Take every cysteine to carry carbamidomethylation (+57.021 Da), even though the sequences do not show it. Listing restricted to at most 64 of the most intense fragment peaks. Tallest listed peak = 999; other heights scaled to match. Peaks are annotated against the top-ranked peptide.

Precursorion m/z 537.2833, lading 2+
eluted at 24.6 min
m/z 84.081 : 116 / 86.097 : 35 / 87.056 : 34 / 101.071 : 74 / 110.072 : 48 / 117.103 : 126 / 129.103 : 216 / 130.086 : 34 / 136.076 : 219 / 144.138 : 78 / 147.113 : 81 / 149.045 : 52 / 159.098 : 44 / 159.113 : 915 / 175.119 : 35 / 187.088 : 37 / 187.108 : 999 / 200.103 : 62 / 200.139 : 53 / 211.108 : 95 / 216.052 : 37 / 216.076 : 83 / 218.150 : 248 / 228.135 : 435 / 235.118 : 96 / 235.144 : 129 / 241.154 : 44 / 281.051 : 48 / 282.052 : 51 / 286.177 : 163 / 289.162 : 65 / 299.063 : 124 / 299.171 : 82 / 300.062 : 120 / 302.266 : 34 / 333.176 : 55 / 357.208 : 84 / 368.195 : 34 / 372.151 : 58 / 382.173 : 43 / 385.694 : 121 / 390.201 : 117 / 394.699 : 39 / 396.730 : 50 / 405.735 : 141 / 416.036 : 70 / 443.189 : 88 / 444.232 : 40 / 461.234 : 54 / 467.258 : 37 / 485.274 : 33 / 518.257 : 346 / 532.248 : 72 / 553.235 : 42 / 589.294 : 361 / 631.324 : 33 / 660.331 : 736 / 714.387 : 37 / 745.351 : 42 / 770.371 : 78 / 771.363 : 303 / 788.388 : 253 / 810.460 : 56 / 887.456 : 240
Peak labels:
147.113 → y1 +K
218.150 → y2 +A
333.176 → y3 +D
390.201 → y4 +G
461.234 → y5 +A
518.257 → y6 +G
589.294 → y7 +A
660.331 → y8 +A
788.388 → y9 +Q
394.699 → y9++
887.456 → y10 +V
444.232 → y10++
187.108 → b2 +SV
286.177 → b3 +V
485.274 → b5 +QA
129.103 → y1-H2O
130.086 → y1-NH3
200.139 → y2-H2O
771.363 → y9-NH3
385.694 → y9-H2O++
467.258 → b5-H2O
159.113 → a2
200.103 → internal-QA
228.135 → internal-VQ
299.171 → internal-VQA
84.081 → immonium K-NH3
101.071 → immonium Q
Proposed peptide: SVVQAAGAGDAK (confidence 99%)
Modified residues: none | Elemental formula: C44H76N14O17 | Precursor mass error: +0.7 ppm | Matched intensity: 71% | Bond coverage: 10 of 11 | Protein match: Imm downregulated 23 (Esi_0085_0010, D7G7Q2) | Taxon: Ectocarpus siliculosus | Residues the ladder does not order: S1-V2

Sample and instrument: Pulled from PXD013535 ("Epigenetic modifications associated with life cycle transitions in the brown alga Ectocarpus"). Taxon: Ectocarpus siliculosus. Sample conditions: strain: Ec32; material: histones from isolated nuclei; extract: acid-extracted histones, SDS-PAGE gel band, protease digest. The protease here was trypsin. MS2 spectra: HCD, acquired on Q Exactive HF-X.